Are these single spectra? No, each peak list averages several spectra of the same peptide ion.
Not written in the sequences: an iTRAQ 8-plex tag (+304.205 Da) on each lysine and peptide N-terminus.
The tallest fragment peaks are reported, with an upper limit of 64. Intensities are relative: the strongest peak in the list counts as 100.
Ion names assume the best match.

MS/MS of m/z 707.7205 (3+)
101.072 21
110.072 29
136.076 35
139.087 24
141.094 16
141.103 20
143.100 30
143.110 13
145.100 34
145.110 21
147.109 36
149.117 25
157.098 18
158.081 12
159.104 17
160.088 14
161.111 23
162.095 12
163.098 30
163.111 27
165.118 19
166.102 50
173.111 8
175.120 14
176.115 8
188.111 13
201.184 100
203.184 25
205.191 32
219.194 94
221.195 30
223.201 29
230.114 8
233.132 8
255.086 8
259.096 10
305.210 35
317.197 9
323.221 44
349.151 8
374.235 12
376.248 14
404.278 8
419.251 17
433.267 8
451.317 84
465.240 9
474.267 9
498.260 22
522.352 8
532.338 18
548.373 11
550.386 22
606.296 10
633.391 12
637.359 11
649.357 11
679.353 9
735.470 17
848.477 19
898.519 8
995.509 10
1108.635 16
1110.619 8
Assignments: 451.317 = y1+ +K, 550.386 = y2+ +V, 735.470 = y4+ +GQ, 898.519 = y5+ +Y, 419.251 = b1+ +N, 532.338 = b2+ +L, 633.391 = b3+ +T, 848.477 = b5+ +SQ, 995.509 = b6+ +M[+15.9949], 1108.635 = y7-H2O+, 101.072 = Imm-Q, 136.076 = Imm-Y, 305.210 = intact tag
Candidate: NLTSQM[+15.9949]VEYGQVK
Assignment confidence: very strong, 99%
Other candidates: n/a
Mods: oxidation on M6
Matched intensity: 23%
Bonds covered: 9 of 12
Order taken from the database: S4-Q5, V7-E8, G10-Q11

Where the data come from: This sample is of Escherichia coli origin. Note that fragmentation was by HCD.